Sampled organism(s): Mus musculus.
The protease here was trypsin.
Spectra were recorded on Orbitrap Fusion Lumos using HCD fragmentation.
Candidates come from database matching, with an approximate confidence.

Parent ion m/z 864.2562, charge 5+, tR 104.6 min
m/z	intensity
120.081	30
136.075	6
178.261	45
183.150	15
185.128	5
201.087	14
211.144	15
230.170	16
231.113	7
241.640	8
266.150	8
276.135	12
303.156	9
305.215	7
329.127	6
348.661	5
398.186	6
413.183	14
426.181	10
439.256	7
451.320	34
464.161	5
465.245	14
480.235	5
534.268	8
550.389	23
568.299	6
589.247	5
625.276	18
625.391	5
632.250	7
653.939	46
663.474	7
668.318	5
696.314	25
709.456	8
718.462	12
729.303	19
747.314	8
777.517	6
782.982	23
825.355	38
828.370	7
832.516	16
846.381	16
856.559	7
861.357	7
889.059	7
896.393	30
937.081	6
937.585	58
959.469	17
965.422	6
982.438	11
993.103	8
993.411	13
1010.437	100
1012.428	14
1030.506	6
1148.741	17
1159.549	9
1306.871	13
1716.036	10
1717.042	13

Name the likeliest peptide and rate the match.
[TMTpro]-C[Carbamidomethyl]C[Carbamidomethyl]AEANPPAC[Carbamidomethyl]YGTVLAEFQPLVEEPK[TMTpro]NLVK[TMTpro] [99%]

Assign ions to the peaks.
y1 at 451.320, y2 at 550.389, y3 at 663.474, y4 at 777.517, y6 at 1306.871, y6^2 at 653.939, y7^2 at 718.462, y8^2 at 782.982, y9^2 at 832.516, y10^2 at 889.059, y11^2 at 937.585, y11^3 at 625.391, b1 at 465.245, b2 at 625.276, b3 at 696.314, b4 at 825.355, b5 at 896.393, b6 at 1010.437, y7-H2O^2 at 709.456, y12-NH3^2 at 993.103, b6-NH3 at 993.411, a3 at 668.318, a6 at 982.438, internal PL-CO at 183.150, internal LA at 185.128, internal AE at 201.087, internal PL at 211.144, internal PPA at 266.150, internal FQ at 276.135, internal PAC[Carbamidomethyl] at 329.127, internal PPAC[Carbamidomethyl] at 426.181, internal PLVE at 439.256, internal PLVEE at 568.299, internal PPAC[Carbamidomethyl]Y at 589.247, internal PK[TMTpro]NLV at 856.559, F immonium at 120.081, Y immonium at 136.075, intact tag at 305.215

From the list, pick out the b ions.
b1, b2, b3, b4, b5 and b6.

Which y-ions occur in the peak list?
y1, y2, y3, y4, y6, y7, y8, y9, y10 and y11.

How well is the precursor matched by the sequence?
-0.4 ppm, based on a calculated m/z of 864.2566.